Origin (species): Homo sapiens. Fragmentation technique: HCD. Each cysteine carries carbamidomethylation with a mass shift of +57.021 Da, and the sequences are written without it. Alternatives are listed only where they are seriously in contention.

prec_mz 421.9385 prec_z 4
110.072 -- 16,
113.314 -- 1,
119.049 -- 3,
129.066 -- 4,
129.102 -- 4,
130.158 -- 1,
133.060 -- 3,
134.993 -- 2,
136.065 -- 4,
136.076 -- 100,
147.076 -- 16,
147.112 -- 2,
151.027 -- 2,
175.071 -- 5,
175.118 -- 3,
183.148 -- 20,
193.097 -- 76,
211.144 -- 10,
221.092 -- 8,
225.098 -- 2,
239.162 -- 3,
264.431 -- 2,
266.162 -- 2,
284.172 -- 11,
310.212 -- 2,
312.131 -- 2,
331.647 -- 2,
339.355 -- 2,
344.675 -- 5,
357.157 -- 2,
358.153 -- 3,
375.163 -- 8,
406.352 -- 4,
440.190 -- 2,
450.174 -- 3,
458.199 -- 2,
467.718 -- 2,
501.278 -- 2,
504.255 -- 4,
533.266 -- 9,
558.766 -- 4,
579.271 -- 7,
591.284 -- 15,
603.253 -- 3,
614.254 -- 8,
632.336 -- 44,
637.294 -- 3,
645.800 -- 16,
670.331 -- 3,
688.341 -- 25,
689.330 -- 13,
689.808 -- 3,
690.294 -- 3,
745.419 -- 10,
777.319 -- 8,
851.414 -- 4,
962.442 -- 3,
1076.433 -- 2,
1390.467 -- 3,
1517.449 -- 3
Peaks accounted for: 147.112 y1 +K; 284.172 y2 +H; 504.255 y4 +GY; 591.284 y5 +S; 688.341 y6 +P; 344.675 y6++; 851.414 y7 +Y; 558.766 y9++ +HQ; 645.800 y11++ +SS; 221.092 b2 +GY; 129.102 y1-H2O; 266.162 y2-H2O; 670.331 y6-H2O; 962.442 y8-NH3; 637.294 y11-NH3++; 1076.433 b10-H2O; 193.097 a2; 147.076 int SS-CO; 175.071 int SS; 225.098 int SH; 312.131 int SSH; 358.153 int GYH; 440.190 int SSHQ; 110.072 imm H; 136.076 imm Y
ID: GYSSSSHQYPSGYHK (prob. 0.99)
PTMs: none; Formula: C74H101N21O25; Precursor error: -1.7 ppm; Share of listed intensity explained: 63%; Protein: Serine/threonine-protein kinase PAK 5 (PAK5, Q9P286); Location: 365-379; Neutral mass: 1683.725 Da; Residues whose order the peaks leave open: G1-Y2, H7-Q8, G12-Y13